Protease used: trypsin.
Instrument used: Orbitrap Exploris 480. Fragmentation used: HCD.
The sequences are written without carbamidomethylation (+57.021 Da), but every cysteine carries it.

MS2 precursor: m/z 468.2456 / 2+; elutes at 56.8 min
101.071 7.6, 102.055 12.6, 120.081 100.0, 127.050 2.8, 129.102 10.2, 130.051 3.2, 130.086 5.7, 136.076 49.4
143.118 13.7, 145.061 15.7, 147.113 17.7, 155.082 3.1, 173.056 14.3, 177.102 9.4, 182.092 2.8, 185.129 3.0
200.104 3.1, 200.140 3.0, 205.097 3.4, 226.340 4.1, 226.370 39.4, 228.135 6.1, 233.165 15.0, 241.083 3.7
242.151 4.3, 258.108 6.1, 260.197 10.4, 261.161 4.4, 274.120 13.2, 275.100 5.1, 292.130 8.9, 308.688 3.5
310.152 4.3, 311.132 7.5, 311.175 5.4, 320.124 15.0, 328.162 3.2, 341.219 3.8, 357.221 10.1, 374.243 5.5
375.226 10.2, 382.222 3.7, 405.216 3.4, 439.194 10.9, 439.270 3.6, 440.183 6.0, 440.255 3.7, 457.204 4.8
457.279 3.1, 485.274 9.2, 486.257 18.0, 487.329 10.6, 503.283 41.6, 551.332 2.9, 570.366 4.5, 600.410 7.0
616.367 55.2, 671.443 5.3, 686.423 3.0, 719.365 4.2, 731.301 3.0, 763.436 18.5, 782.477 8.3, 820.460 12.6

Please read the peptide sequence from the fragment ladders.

The precursor ion (m/z 468.2456, charge 2+) has a neutral mass of 934.477 Da.

Starting from water plus a proton (19.018), the y series reads from the C-terminus:
y? 374.243: +355.225 = a gap, not read here
y? 503.283: +129.040 = E
y? 616.367: +113.084 = L/I
y? 763.436: +147.069 = F
y? 820.460: +57.024 = G
Last y ion to MH+: 115.02 = D

Stepping through the b ions from the N-terminus, beginning from a proton (1.007):
b2 173.056: +172.049 = possibly D + G (order not shown)
b3 320.124: +147.068 = F

These singly charged ions give only part of the sequence: DGFLE(355.225 Da). Read L as L or I.

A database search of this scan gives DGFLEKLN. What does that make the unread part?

The gap of 355.225 is KLN, calculated 355.222.
The peptide's calculated mass is 934.476 Da.

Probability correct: 98%
Peaks accounted for: 102.06 (imm(E)), 120.08 (imm(F)), 145.06 (a2), 173.06 (b2), 177.10 (internal GF-CO), 205.10 (internal GF), 228.14 (y2-H2O), 233.17 (internal FL-CO), 261.16 (internal FL), 292.13 (a3), 308.69 (y5++), 320.12 (b3), 374.24 (y3), 382.22 (y6++), 485.27 (y4-H2O), 486.26 (y4-NH3), 503.28 (y4), 616.37 (y5), 763.44 (y6), 820.46 (y7)